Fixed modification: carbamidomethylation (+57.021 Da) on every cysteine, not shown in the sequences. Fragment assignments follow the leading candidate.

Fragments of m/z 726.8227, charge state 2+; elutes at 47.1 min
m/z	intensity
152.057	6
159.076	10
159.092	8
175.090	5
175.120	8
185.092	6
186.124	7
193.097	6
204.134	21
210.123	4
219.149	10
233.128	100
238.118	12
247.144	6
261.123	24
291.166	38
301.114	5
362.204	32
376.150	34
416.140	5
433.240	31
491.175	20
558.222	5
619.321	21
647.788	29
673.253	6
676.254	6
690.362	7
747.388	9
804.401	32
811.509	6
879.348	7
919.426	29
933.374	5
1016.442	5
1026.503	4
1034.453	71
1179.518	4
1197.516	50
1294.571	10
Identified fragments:
m/z 233.128: internal PY-CO
m/z 1034.453: y11
m/z 1197.516: y12
m/z 291.166: y3
m/z 376.150: internal PYD
m/z 804.401: y9
m/z 362.204: y4
m/z 433.240: y5
m/z 919.426: y10
m/z 647.788: y13++
m/z 261.123: internal PY
m/z 204.134: y2
m/z 619.321: y6
m/z 491.175: internal PYDD
m/z 238.118: b3-H2O
m/z 159.076: b2
m/z 1294.571: y13
m/z 159.092: immonium W
m/z 690.362: y7
m/z 186.124: y2-H2O
m/z 1016.442: y11-H2O
m/z 301.114: internal DGGA
Ranking:
  GTPYDDGGAWAASGK	99%
Modifications: none | Theoretical neutral mass: 1451.6317 Da | Intensity explained: 85% | Bond coverage: 11 of 14 | Source protein: Anhydro-N-acetylmuramic acid kinase (anmK, Q1LRC5) | Species: Cupriavidus metallidurans | Residues whose order the peaks leave open: G1-T2, G14-K15

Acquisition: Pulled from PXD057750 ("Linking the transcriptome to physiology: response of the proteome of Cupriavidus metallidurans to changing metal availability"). The origin of the sample is Cupriavidus metallidurans CH34. The sample: medium: Tris-buffered mineral salt medium with sodium gluconate. Proteolysis: trypsin. Spectra from Orbitrap Exploris 480, fragmentation method HCD.